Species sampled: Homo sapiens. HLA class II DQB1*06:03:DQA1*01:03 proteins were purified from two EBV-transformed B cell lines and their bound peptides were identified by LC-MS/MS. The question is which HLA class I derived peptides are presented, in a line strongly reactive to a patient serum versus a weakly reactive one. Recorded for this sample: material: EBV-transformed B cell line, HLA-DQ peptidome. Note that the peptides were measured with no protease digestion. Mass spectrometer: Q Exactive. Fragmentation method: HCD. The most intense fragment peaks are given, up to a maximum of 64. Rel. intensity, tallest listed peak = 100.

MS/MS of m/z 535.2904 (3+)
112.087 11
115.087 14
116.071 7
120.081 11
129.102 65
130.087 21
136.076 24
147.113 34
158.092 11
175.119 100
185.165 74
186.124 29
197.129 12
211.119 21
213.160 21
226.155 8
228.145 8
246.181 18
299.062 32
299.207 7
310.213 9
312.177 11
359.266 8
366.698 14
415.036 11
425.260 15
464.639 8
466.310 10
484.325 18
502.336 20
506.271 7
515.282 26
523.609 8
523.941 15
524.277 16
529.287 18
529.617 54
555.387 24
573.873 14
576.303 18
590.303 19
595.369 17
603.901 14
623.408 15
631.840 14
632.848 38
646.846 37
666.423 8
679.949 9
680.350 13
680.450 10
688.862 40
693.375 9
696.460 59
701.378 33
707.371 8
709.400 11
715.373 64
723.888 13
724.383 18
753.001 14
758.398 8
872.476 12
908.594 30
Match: ARNSFRYNGLIHR (99%)
PTMs: none; Elemental formula: C70H110N26O18; Monoisotopic mass: 1602.8491 Da; Error: +0.1 ppm; Matched intensity: 38%; Backbone bonds with an ion: 7 of 12; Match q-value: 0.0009; Protein's organism: Homo sapiens; Neutral mass: 1602.849 Da; Order not fixed by the main ion series: A1-R2, S4-R6, Y7-N8, G9-L10
Matched peaks:
112.087,R-NH3 immonium
120.081,F immonium
136.076,Y immonium
158.092,y1-NH3
175.119,y1
211.119,b2-NH3
228.145,b2
312.177,y2
366.698,b6(2+)
425.260,y3
529.287,prec-H2O(3+)
529.617,prec-NH3(3+)
590.303,b10(2+)
595.369,y5
631.840,y10(2+)
646.846,b11(2+)
680.350,y11-NH3(2+)
688.862,y11(2+)
715.373,b12(2+)
758.398,y12-NH3(2+)
872.476,y7